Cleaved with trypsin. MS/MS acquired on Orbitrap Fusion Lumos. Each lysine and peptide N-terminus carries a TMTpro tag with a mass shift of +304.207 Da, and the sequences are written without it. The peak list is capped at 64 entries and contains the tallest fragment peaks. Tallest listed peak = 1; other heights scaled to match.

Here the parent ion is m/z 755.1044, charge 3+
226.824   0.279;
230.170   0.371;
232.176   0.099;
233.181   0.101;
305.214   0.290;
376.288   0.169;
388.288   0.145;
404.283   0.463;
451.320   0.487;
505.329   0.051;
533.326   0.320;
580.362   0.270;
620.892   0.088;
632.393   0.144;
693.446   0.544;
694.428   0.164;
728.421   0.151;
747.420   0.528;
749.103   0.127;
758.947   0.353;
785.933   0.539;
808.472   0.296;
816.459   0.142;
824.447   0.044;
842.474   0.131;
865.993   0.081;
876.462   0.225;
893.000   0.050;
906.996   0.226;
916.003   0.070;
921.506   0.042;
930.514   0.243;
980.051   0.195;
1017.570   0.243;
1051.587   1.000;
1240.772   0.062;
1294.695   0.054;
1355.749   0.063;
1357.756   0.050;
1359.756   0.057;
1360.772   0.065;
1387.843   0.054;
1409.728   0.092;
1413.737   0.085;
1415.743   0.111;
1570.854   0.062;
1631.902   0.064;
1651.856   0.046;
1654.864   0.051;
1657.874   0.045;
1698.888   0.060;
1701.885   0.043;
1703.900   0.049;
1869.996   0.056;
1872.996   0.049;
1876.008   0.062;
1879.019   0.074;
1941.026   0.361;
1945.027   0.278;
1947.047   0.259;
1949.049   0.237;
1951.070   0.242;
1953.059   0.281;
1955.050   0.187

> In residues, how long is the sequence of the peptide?
It has 11 residues.

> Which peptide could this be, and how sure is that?
VEVDEFKDLEK [0.99]

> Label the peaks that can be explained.
| m/z | ion |
|---|---|
| 451.320 | y1 |
| 580.362 | y2 |
| 693.446 | y3 |
| 808.472 | y4 |
| 1240.772 | y5 |
| 620.892 | y5^2+ |
| 1387.843 | y6 |
| 694.428 | y6^2+ |
| 758.947 | y7^2+ |
| 1631.902 | y8 |
| 816.459 | y8^2+ |
| 865.993 | y9^2+ |
| 930.514 | y10^2+ |
| 404.283 | b1 |
| 533.326 | b2 |
| 632.393 | b3 |
| 747.420 | b4 |
| 876.462 | b5 |
| 728.421 | b7^2+ |
| 1570.854 | b8 |
| 785.933 | b8^2+ |
| 842.474 | b9^2+ |
| 906.996 | b10^2+ |
| 921.506 | y10-18^2+ |
| 376.288 | a1 |
| 505.329 | a2 |
| 749.103 | precursor-18^3+ |
| 824.447 | int(DEFK) |
| 305.214 | tag ion |

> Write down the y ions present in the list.
y1, y2, y3, y4, y5, y6, y7, y8, y9 and y10.